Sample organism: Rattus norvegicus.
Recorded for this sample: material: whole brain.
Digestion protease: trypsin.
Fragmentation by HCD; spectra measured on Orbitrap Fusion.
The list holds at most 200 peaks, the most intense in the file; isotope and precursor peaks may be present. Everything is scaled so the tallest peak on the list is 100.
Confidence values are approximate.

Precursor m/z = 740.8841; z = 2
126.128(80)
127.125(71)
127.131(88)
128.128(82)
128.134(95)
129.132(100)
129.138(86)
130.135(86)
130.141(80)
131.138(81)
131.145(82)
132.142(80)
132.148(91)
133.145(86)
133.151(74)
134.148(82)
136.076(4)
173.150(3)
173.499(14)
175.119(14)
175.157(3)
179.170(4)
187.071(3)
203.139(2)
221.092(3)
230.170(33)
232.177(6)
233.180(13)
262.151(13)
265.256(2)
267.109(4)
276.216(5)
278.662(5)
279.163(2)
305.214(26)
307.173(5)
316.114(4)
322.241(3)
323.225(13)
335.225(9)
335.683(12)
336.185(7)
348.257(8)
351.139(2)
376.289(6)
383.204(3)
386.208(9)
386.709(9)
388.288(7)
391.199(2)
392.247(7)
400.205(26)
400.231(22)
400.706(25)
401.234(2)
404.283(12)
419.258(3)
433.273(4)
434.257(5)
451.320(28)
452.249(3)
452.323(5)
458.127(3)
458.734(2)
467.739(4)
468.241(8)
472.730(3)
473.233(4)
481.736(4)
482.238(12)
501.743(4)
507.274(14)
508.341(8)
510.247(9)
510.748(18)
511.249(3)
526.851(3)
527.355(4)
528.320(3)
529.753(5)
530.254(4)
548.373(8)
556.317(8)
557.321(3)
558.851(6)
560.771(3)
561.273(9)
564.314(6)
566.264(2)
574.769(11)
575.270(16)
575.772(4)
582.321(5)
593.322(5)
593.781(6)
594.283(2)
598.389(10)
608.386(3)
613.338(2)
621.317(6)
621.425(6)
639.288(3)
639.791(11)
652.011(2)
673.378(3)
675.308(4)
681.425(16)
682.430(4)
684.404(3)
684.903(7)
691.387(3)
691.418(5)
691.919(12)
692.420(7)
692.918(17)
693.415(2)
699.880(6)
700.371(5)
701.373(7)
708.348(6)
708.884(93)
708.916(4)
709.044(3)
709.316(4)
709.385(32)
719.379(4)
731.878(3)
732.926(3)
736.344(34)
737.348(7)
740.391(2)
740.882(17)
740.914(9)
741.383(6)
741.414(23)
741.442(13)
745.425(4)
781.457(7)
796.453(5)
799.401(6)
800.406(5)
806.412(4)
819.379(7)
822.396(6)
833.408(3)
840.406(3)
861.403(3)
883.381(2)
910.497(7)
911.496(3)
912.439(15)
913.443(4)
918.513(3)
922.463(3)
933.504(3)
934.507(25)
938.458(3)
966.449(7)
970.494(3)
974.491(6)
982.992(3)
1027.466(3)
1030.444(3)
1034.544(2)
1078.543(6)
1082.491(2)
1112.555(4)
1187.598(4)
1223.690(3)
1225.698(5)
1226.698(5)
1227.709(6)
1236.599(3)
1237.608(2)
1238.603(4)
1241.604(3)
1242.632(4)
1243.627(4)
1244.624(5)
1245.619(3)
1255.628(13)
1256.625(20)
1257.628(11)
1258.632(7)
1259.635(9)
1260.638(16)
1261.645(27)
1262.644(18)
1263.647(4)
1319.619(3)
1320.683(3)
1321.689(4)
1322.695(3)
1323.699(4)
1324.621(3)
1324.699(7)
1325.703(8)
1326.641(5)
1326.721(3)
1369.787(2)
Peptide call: [TMTpro]-SDNDM[Oxidation]FK[TMTpro]
ID confidence: 90%
Calculated mass: 1479.7525 Da | Error: +0.8 ppm | Share of listed intensity explained: 61% | Bonds covered: 6 of 6 | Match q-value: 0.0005 | Protein match: Rab GTPase-binding effector protein 1 (Rabep1, O35550) | Location: 393-399 | Species: Rattus norvegicus
Identified fragments: y1 at 451.32, y2 at 598.39, y3 at 745.43, y5 at 974.49, b1 at 392.25, b2 at 507.27, b3 at 621.32, b4 at 736.34, b5 at 883.38, b6 at 1030.44, y3-CH4SO at 681.43, y4-CH4SO at 796.45, y5-CH4SO at 910.50, b5-CH4SO at 819.38, b6-CH4SO at 966.45, a3 at 593.32, a4 at 708.35, parent-CH4SO²⁺ at 708.88, parent-H2O²⁺ at 731.88, parent²⁺ at 740.88, whole tag at 305.21, reporter ion at 126.13, reporter ion at 127.13, reporter ion at 127.13, reporter ion at 128.13, reporter ion at 128.13, reporter ion at 129.13, reporter ion at 129.14, reporter ion at 130.14, reporter ion at 130.14, reporter ion at 131.14, reporter ion at 131.15, reporter ion at 132.14, reporter ion at 132.15, reporter ion at 133.15, reporter ion at 133.15, reporter ion at 134.15, y1 iso1 at 452.32, y3-CH4SO iso1 at 682.43, b4 iso1 at 737.35, parent²⁺ iso1 at 741.38, y5-CH4SO iso1 at 911.50